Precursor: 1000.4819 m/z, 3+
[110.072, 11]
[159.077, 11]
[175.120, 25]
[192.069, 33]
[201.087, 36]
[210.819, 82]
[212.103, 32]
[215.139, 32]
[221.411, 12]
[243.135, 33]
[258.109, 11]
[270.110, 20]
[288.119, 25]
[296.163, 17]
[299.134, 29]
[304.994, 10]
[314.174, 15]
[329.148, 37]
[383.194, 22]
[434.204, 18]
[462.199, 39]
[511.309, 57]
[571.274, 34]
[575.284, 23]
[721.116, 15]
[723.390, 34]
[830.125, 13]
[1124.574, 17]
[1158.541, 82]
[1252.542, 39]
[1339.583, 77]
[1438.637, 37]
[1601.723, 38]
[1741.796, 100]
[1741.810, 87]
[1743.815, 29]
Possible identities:
#1 ELAEQIPNSYIPMQFDNTANPDAHRK: 90%
Precursor mass error: -0.1 ppm; Matched intensity: 43%; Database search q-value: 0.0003; Organism: Bacillus subtilis; Order not shown by the fragments: E1-L2, E4-Q5, P7-I11, P12-N20, P21-D22, A23-K26
Annotation: H immonium (110.07), a2 (215.14), b2 (243.14), b3-H2O (296.16), internal PNS (299.13), b3 (314.17), internal AEQ (329.15), internal PNSY (462.20), y4 (511.31), b5 (571.27), internal PNSYI (575.28), y6 (723.39), y20++ (1158.54), y15 (1741.81)

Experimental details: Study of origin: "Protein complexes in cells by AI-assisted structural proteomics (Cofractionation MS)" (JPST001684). The sample under study is from Bacillus subtilis subsp. subtilis str. 168. Conditions of this sample: strain: 168. The digestion used trypsin. For these measurements the instrument was Q Exactive.